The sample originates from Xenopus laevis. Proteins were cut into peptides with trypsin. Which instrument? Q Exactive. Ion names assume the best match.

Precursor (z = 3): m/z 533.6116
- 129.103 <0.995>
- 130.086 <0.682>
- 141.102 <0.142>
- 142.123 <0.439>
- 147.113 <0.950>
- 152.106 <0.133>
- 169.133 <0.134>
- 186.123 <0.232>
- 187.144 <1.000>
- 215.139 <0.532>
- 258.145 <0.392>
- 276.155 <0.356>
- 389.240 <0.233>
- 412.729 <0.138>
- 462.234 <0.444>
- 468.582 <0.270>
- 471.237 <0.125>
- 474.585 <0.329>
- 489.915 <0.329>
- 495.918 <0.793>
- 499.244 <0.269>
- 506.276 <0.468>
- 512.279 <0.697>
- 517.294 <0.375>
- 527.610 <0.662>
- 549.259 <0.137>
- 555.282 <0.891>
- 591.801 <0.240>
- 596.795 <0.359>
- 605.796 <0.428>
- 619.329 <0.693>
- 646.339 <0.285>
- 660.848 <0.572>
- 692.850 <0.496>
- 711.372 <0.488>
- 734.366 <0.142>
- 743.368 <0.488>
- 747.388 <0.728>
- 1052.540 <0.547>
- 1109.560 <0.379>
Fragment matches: 147.113 -> y1 +K, 276.155 -> y2 +E, 389.240 -> y3 +I, 517.294 -> y5 +GA, 646.339 -> y6 +E, 747.388 -> y7 +T, 471.237 -> y8++ +H[Carbamidomethyl], 1109.560 -> y10 +PA, 555.282 -> y10++, 619.329 -> y11++ +K, 692.850 -> y12++ +M[Oxidation], 743.368 -> y13++ +T, 495.918 -> y13+++, 215.139 -> b2 +LT, 605.796 -> b11++, 129.103 -> y1-H2O, 130.086 -> y1-NH3, 258.145 -> y2-H2O, 462.234 -> y8-H2O++, 660.848 -> y12-CH4SO++, 711.372 -> y13-CH4SO++, 734.366 -> y13-H2O++, 596.795 -> b11-H2O++, 187.144 -> a2, 512.279 -> precursor-CH4SO+++, 527.610 -> precursor-H2O+++
Putative peptide: LTM[Oxidation]KPAH[Carbamidomethyl]TEGAIEK (90%)
Molecular formula: C68H115N19O23S; Monoisotopic mass: 1597.8134 Da; Precursor error: -0.3 ppm; Explained intensity: 79%; Cleavages seen: 11 of 13; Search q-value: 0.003; Measured neutral mass: 1597.813 Da; Order not fixed by the main ion series: P5-A6, G10-A11